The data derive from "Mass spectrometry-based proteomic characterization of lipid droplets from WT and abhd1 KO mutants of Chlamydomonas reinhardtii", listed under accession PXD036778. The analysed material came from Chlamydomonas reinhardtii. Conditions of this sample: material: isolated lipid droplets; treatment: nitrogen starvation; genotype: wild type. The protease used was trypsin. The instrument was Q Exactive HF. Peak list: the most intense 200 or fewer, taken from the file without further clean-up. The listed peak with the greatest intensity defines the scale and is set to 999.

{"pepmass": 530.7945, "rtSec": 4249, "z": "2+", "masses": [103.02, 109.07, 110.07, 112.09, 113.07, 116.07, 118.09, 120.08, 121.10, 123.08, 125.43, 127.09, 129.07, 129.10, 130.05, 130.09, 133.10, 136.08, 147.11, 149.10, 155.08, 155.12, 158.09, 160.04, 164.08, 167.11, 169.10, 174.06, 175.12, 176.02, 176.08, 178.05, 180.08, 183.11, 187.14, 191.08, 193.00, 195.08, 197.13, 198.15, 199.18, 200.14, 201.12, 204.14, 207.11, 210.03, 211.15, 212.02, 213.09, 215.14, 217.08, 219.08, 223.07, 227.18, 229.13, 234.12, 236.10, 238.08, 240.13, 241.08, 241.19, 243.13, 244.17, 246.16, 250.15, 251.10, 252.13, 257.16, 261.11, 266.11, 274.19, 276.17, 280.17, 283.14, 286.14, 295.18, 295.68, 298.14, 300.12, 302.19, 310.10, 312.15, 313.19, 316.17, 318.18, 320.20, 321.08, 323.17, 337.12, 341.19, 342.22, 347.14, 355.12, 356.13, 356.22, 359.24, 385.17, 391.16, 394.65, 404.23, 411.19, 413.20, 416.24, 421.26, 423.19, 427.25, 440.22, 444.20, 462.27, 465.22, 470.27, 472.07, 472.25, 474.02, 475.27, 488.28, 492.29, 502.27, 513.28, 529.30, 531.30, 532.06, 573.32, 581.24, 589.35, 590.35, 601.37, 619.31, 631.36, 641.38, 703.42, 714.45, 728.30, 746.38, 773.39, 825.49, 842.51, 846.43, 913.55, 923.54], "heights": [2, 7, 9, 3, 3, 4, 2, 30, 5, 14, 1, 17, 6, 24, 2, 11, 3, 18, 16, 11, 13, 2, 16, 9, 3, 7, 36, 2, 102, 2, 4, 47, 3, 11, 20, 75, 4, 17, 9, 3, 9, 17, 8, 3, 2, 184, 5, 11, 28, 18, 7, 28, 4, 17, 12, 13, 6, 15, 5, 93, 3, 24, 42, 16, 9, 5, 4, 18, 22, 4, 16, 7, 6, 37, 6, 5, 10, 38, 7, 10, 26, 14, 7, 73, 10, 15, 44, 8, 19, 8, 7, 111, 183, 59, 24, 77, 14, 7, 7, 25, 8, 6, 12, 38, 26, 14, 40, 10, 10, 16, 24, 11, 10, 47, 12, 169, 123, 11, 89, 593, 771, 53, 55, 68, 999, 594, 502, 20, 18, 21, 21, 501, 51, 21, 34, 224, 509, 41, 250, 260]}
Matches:
- M[Oxidation]AQILELAR 0.99
Mods: oxidation on M1
Formula: C45H81N13O14S
Calculated mass: 1059.5747 Da
Precursor mass error: -0.2 ppm
Matched intensity: 33%
Bond coverage: 8 of 8
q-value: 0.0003
Order not shown by the fragments: none
Annotated peaks: 175.12 is y1 | 246.16 is y2 | 359.24 is y3 | 488.28 is y4 | 601.37 is y5 | 714.45 is y6 | 842.51 is y7 | 913.55 is y8 | 219.08 is b2 | 347.14 is b3 | 158.09 is y1-NH3 | 229.13 is y2-NH3 | 342.22 is y3-NH3 | 470.27 is y4-H2O | 825.49 is y7-NH3 | 155.08 is b2-CH4SO | 283.14 is b3-CH4SO | 191.08 is a2 | 199.18 is int IL-CO | 215.14 is int LE-CO | 227.18 is int IL | 243.13 is int LE | 313.19 is int AQI | 356.22 is int ILE | 427.25 is int LELA | 112.09 is immonium R-NH3